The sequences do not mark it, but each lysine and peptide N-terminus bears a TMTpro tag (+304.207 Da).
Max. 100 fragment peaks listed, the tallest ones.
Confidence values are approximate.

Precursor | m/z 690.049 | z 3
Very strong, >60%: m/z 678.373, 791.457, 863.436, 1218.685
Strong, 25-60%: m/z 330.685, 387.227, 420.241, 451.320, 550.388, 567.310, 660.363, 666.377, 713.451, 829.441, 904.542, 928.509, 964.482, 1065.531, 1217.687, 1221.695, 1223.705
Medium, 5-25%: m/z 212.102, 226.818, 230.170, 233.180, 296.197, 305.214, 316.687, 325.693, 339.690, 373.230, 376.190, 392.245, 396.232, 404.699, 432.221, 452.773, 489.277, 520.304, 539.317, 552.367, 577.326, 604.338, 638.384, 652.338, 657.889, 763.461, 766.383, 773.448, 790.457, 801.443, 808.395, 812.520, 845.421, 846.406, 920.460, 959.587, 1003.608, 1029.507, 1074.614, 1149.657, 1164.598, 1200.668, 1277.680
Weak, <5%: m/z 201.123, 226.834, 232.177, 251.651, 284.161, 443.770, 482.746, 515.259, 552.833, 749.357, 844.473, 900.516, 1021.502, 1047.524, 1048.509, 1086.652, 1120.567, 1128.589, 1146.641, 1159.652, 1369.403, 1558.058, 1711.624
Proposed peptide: SQGTLLVTTPNYSNLR (confident)
Mods: only the fixed ones; Molecular formula: C84[13C]7H151N23[15N]2O29; Monoisotopic mass: 2067.1285 Da; Backbone bonds with an ion: 12 of 15; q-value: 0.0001; Protein match: Putative methyltransferase (Bd1701, Q6MMD4); Organism: Bdellovibrio bacteriovorus; Measured neutral mass: 2067.125 Da
Ions assigned: 489.277 -> y4 | 652.338 -> y5 | 766.383 -> y6 | 863.436 -> y7 | 432.221 -> y7^2+ | 964.482 -> y8 | 482.746 -> y8^2+ | 1065.531 -> y9 | 1164.598 -> y10 | 1277.680 -> y11 | 392.245 -> b1 | 520.304 -> b2 | 577.326 -> b3 | 678.373 -> b4 | 791.457 -> b5 | 904.542 -> b6 | 1003.608 -> b7 | 749.357 -> y6-NH3 | 845.421 -> y7-H2O | 846.406 -> y7-NH3 | 1047.524 -> y9-H2O | 1048.509 -> y9-NH3 | 660.363 -> b4-H2O | 773.448 -> b5-H2O | 1086.652 -> b8-H2O | 763.461 -> a5 | 305.214 -> intact tag

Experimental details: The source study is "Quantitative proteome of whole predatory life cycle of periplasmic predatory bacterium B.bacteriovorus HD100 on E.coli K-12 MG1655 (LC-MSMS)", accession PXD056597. The origin of the sample is Bdellovibrio bacteriovorus HD100. Experimental condition: strain: HD100 and K-12 MG1655; material: cell pellet; genotype: wild type; medium: Ca/HEPES buffer. Digestion enzyme: trypsin. MS/MS acquired on Orbitrap Fusion Lumos.